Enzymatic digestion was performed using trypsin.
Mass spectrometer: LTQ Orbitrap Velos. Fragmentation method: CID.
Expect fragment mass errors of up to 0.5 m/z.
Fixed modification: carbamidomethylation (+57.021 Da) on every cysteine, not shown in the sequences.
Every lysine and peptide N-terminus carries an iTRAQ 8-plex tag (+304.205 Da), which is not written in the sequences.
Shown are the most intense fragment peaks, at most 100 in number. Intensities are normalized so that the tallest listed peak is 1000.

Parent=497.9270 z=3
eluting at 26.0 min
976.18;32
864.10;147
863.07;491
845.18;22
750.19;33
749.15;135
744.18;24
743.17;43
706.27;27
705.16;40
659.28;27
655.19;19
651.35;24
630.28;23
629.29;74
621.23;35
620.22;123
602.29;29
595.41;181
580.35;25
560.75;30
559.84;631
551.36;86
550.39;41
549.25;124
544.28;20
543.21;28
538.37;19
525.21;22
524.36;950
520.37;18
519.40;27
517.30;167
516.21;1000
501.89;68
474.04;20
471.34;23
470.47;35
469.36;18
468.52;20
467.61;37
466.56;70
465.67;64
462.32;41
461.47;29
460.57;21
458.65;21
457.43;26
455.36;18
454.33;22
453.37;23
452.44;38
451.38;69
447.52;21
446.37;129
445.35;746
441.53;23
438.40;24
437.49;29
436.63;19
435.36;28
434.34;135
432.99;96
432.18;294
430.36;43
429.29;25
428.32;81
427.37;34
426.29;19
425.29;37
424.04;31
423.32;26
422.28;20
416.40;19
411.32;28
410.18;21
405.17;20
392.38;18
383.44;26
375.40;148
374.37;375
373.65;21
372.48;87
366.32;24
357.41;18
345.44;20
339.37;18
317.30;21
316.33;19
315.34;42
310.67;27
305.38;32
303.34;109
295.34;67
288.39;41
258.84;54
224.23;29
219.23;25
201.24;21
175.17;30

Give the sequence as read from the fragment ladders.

From precursor m/z 497.9270 and charge 3+, the neutral mass comes to 1490.759 Da.

y series (read from the C-terminus; start 19.018, water plus a proton):
y1 175.17: +156.15 = R
y2 303.34: +128.17 = Q
y3 374.37: +71.03 = A
y4 445.35: +70.98 = A
y5 516.21: +70.86 = A
y6 629.29: +113.08 = L/I
Intact peptide (MH+) less the final y ion: 862.48 = a gap (residues unknown)

The b series goes from the N-terminus, and its starting value is a proton (1.007):
b1 434.34: +433.33 = E with the terminal +304.21
b2 549.25: +114.91 = D
b3 620.22: +70.97 = A
b4 749.15: +128.93 = E
b5 863.07: +113.92 = N

Record: peptide EDAENLAAAQR, matched; mass 1490.763 Da, calculated. Telling L from I takes more than these masses.

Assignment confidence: 99%
Peak assignments:
175.17,y1
303.34,y2
372.48,y7(2+)
374.37,y3
432.18,b5(2+)
434.34,b1
435.36,b1 13C
445.35,y4
446.37,y4 13C
516.21,y5
517.30,y5 13C
524.36,b7(2+)
549.25,b2
550.39,b2 13C
559.84,b8(2+)
595.41,b9(2+)
620.22,b3
621.23,b3 13C
629.29,y6
630.28,y6 13C
749.15,b4
750.19,b4 13C
863.07,b5
864.10,b5 13C